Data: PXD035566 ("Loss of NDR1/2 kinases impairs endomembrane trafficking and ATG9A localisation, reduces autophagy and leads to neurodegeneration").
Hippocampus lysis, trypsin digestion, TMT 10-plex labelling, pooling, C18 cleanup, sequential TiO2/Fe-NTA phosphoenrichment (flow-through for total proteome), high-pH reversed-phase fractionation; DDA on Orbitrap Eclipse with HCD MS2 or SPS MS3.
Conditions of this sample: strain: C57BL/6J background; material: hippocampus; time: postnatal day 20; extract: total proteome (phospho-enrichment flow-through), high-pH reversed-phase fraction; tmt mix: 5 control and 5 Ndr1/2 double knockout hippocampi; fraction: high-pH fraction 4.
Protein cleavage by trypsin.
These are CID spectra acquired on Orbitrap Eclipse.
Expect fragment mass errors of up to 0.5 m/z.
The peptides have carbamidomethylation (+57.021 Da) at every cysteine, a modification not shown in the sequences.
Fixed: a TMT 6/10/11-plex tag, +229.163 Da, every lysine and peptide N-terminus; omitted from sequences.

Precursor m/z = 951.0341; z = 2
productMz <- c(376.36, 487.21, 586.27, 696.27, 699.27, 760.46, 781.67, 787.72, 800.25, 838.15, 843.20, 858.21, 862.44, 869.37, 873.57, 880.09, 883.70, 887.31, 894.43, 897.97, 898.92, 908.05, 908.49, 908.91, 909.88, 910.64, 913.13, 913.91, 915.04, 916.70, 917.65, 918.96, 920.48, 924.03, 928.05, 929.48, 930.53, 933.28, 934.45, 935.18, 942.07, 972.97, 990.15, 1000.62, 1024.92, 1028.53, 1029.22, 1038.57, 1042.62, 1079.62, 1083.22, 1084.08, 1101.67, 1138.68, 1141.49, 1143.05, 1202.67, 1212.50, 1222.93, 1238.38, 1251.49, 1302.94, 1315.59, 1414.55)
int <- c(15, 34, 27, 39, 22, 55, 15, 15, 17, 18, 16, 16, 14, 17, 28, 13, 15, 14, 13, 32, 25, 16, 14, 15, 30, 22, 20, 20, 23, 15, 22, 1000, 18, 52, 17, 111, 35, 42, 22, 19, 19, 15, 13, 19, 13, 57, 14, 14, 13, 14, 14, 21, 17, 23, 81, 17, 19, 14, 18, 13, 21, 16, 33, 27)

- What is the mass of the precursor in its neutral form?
  1900.054 Da = 2 × (m/z − 1.00728).

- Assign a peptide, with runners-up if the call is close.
  QEVLTEVIPM[+15.9949]LEVR (secure, 99%)

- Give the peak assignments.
  b2 (487.21) | b3 (586.27) | b4 (699.27) | y6 (760.46) | y7 (873.57) | b6 (929.48) | b6 13C (930.53) | b7 (1028.53) | b8 (1141.49) | y11 (1315.59) | y12 (1414.55)